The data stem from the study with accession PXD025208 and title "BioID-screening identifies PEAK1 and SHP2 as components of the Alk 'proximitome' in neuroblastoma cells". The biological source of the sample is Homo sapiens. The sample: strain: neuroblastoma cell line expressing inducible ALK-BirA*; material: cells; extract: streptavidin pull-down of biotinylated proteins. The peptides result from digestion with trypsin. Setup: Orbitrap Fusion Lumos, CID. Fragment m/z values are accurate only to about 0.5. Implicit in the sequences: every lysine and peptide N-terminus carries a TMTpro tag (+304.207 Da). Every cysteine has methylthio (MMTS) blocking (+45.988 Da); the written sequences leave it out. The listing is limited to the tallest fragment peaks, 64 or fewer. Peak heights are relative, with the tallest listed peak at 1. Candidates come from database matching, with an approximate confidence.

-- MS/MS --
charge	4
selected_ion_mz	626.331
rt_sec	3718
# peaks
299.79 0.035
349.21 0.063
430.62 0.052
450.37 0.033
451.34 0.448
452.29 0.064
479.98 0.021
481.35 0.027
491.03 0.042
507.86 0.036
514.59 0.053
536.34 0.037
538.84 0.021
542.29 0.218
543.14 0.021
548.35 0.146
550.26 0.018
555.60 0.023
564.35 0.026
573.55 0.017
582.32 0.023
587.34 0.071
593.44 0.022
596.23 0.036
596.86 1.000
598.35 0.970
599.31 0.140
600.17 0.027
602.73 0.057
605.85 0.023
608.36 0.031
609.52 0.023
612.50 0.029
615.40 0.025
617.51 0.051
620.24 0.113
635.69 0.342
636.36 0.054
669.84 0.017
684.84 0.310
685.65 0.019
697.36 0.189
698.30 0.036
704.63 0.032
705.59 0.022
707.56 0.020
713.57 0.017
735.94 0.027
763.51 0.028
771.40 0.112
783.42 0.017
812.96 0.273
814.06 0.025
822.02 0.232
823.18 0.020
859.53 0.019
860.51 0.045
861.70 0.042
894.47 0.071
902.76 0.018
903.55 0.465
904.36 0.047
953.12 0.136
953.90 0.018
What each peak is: 451.34: y1; 598.35: y2; 697.36: y3; 860.51: y4; 822.02: b16^2; 903.55: b17^2; 953.12: b18^2; 812.96: b16-H2O^2; 771.40: b15^2 or y15-H2O^2; 452.29: y1 iso1; 599.31: y2 iso1; 698.30: y3 iso1
Possible peptides:
  SVHEWAGGGGGGGGATYVFK (prob. 0.99)
Formula: C101[13C]14H170N26[15N]4O32
Calculated monoisotopic mass: 2501.2949 Da
Backbone bonds with an ion: 4 of 19
Stretches of unproven order: S1-T16